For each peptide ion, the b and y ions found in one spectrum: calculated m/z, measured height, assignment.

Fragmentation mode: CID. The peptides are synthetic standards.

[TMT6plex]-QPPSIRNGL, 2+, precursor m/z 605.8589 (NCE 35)
pic 230.137 / 14 (y4++)
pic 330.195 / 20 (y6++)
pic 358.229 / 54 (b1)
pic 427.248 / 5 (y8++)
pic 455.282 / 12 (b2)
pic 459.267 / 1 (y4)
pic 511.801 / 6 (b7++)
pic 540.312 / 5 (b8++)
pic 572.352 / 1 (y5)
pic 639.366 / 4 (b4)
pic 659.383 / 2 (y6)
pic 752.450 / 5 (b5)
pic 756.436 / 5 (y7)
pic 853.489 / 100 (y8)

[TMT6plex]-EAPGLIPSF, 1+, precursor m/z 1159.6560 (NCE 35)
pic 350.171 / 2 (y3)
pic 359.213 / 8 (b1)
pic 430.250 / 23 (b2)
pic 527.303 / 2 (b3)
pic 584.324 / 14 (b4)
pic 697.408 / 65 (b5)
pic 730.413 / 9 (y7)
pic 801.451 / 3 (y8)
pic 810.492 / 100 (b6)
pic 994.577 / 3 (b8)

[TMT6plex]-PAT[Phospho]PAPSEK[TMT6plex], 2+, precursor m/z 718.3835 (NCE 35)
pic 345.205 / 2 (y4++)
pic 376.276 / 7 (y1)
pic 398.260 / 4 (b2)
pic 505.318 / 3 (y2)
pic 579.274 / 7 (b3)
pic 592.350 / 2 (y3)
pic 676.327 / 3 (b4)
pic 689.403 / 19 (y4)
pic 747.364 / 7 (b5)
pic 857.493 / 100 (y6)
pic 1060.491 / 2 (b8)
pic 1109.544 / 1 (y8)

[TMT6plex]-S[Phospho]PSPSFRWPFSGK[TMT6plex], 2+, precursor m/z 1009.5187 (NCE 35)
pic 376.276 / 21 (y1)
pic 397.169 / 17 (b1)
pic 433.297 / 6 (y2)
pic 520.329 / 5 (y3)
pic 581.253 / 2 (b3)
pic 627.353 / 2 (y8++)
pic 667.398 / 5 (y4)
pic 670.869 / 1 (y9++)
pic 676.323 / 4 (b9++)
pic 678.306 / 2 (b4)
pic 719.396 / 14 (y10++)
pic 749.858 / 5 (b10++)
pic 762.912 / 3 (y11++)
pic 764.450 / 26 (y5)
pic 765.338 / 9 (b5)
pic 793.374 / 4 (b11++)
pic 811.438 / 100 (y12++)
pic 821.884 / 28 (b12++)
pic 912.407 / 6 (b6)
pic 950.530 / 21 (y6)
pic 1068.508 / 7 (b7)
pic 1106.631 / 9 (y7)
pic 1253.699 / 8 (y8)
pic 1254.587 / 13 (b8)
pic 1340.731 / 3 (y9)
pic 1351.640 / 1 (b9)
pic 1437.784 / 29 (y10)
pic 1621.869 / 41 (y12)
pic 1642.762 / 5 (b12)

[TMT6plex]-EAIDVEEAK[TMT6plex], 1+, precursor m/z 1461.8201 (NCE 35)
pic 430.250 / 6 (b2)
pic 447.313 / 20 (y2)
pic 543.334 / 13 (b3)
pic 576.355 / 28 (y3)
pic 658.361 / 98 (b4)
pic 705.398 / 24 (y4)
pic 757.429 / 31 (b5)
pic 804.466 / 100 (y5)
pic 886.472 / 56 (b6)
pic 919.493 / 33 (y6)
pic 1015.515 / 86 (b7)
pic 1032.578 / 14 (y7)
pic 1086.552 / 75 (b8)
pic 1103.615 / 76 (y8)

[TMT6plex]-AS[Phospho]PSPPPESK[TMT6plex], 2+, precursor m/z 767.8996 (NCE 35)
pic 301.207 / 5 (b1)
pic 376.276 / 5 (y1)
pic 442.258 / 2 (y6++)
pic 463.308 / 11 (y2)
pic 468.206 / 16 (b2)
pic 592.350 / 1 (y3)
pic 617.800 / 1 (y9++)
pic 652.290 / 10 (b4)
pic 689.403 / 11 (y4)
pic 749.343 / 16 (b5)
pic 786.456 / 8 (y5)
pic 883.509 / 100 (y6)
pic 970.541 / 2 (y7)
pic 1067.593 / 79 (y8)
pic 1072.491 / 5 (b8)